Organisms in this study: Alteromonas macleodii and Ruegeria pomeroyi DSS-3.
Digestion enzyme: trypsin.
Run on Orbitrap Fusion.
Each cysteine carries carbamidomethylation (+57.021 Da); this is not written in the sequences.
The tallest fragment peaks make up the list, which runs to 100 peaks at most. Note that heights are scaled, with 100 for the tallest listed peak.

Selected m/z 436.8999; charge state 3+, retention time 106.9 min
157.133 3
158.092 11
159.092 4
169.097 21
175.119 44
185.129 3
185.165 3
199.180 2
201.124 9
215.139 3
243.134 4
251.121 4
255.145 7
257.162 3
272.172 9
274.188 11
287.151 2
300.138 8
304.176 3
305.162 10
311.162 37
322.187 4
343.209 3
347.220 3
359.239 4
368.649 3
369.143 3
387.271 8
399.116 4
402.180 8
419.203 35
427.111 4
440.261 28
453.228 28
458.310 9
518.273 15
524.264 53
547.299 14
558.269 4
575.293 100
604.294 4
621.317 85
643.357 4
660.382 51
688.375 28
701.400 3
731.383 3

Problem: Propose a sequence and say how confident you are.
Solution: RFDVGLPAMFR (99%)

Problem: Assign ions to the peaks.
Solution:
  158.092 y1-17
  169.097 int. PA
  175.119 y1
  287.151 b2-17
  300.138 int. PAM
  304.176 b2
  305.162 y2-17
  311.162 y5^2
  322.187 y2
  402.180 b3-17
  419.203 b3
  453.228 y3
  518.273 b4
  524.264 y4
  547.299 a5
  558.269 b5-17
  575.293 b5
  604.294 y5-17
  621.317 y5
  660.382 a6
  688.375 b6

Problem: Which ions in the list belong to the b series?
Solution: b2, b3, b4, b5 and b6.

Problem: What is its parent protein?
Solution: Transcriptional regulator, putative (SPO1022, Q5LUN1, Ruegeria pomeroyi), residues 282 to 292.

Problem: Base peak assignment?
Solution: The identity of the m/z 575.293 peak is b5: the first 5 residues (RFDVG), charge 1+.